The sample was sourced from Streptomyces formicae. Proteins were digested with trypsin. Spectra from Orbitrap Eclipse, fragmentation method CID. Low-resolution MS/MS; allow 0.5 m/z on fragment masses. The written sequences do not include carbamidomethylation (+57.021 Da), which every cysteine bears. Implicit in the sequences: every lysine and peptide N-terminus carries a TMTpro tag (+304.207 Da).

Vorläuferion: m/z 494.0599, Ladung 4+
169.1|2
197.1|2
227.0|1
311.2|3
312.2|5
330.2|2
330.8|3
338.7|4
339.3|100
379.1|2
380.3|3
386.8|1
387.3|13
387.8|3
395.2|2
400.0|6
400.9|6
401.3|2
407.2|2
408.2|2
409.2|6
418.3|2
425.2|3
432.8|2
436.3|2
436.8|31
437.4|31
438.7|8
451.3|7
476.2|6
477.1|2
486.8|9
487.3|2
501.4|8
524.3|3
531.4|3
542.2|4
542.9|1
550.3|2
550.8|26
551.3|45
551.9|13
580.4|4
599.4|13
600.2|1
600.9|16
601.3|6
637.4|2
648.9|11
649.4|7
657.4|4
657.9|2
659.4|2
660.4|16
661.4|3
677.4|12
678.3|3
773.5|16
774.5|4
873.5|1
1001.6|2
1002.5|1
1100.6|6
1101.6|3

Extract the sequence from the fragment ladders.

The 4+ precursor at m/z 494.0599 corresponds to a neutral mass of 1972.210 Da.

y ions: C-terminus first, starting mass water plus a proton (19.018):
y1 451.3: +432.3 = K(+304.21)
y2 580.4: +129.1 = E
y3 677.4: +97.0 = P
Remaining mass between the last y ion and MH+: 1295.8 = an open gap

b-ion series, N-terminus onward, starting at 1.007 (a proton):
b1 418.3: +417.3 = L/I with the terminal +304.21
b2 531.4: +113.1 = L/I
b3 660.4: +129.0 = E
b4 773.5: +113.1 = L/I
b6 1001.6: +228.1 = a gap, perhaps D + L/I, or E + V, or M + P, or N + N
b7 1100.6: +99.0 = V

b 1100.6 plus y 677.4 differs from the neutral mass plus two protons by 196.2 = a gap, perhaps P + V

Together the steps give LLEL<228.1>V<196.2>PEK, with each open stretch written as its mass. I and L are not distinguished.

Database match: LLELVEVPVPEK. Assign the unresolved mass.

228.1 = VE (calculated 228.111)
196.2 = PV (calculated 196.121)
Peptide mass: 1972.211 Da (calculated).

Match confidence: 99%
Assigned peaks: {"y1": 451.3, "y2": 580.4, "y3": 677.4, "y3^2+": 339.3, "y5^2+": 437.4, "y6^2+": 486.8, "y8^2+": 600.9, "y9^2+": 657.4, "b1": 418.3, "b2": 531.4, "b3": 660.4, "b4": 773.5, "b4^2+": 387.3, "b5^2+": 436.8, "b6": 1001.6, "b6^2+": 501.4, "b7": 1100.6, "b7^2+": 550.8, "b8^2+": 599.4, "b3 isotope": 661.4, "y3 isotope": 678.3, "b4 isotope": 774.5, "b6 isotope": 1002.5}